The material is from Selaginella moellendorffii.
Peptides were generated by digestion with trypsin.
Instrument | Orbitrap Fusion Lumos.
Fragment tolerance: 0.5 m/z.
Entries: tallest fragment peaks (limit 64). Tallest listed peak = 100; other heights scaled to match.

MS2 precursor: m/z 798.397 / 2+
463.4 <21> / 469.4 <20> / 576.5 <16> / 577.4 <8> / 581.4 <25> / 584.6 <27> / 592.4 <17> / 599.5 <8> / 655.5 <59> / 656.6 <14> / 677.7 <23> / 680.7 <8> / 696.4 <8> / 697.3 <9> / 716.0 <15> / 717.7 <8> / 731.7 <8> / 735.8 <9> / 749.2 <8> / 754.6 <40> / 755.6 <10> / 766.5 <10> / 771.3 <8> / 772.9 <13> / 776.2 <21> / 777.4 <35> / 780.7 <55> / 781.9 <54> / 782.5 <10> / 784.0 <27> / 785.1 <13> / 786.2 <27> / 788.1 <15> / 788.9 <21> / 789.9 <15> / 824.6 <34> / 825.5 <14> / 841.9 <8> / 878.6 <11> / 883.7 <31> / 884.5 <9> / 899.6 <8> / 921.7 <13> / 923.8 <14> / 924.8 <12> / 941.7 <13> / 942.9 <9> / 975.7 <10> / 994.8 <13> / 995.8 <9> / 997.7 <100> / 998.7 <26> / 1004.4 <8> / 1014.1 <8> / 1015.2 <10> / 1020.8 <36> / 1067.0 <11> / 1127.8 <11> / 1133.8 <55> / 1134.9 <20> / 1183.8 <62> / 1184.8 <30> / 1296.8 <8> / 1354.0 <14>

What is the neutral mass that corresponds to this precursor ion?
That works out to 1594.779 Da: (m/z − 1.00728) × 2.

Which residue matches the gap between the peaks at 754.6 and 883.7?
The spacing comes out at 129.1. That corresponds to glutamate (E), residue mass 129.0.

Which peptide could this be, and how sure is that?
ELGLWNEVADFFR
Probability correct: 0.99

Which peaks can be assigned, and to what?
y3	469.4
b5-H2O	581.4
y4	584.6
y9++	592.4
b5	599.5
y5	655.5
y5 iso1	656.6
y11++	677.7
y6	754.6
y6 iso1	755.6
b7-H2O	824.6
y7	883.7
y7 iso1	884.5
b8	941.7
b9-H2O	994.8
b9-H2O iso1	995.8
y8	997.7
y8 iso1	998.7
b10	1127.8
y9	1183.8
y9 iso1	1184.8
y10	1296.8
y11	1354.0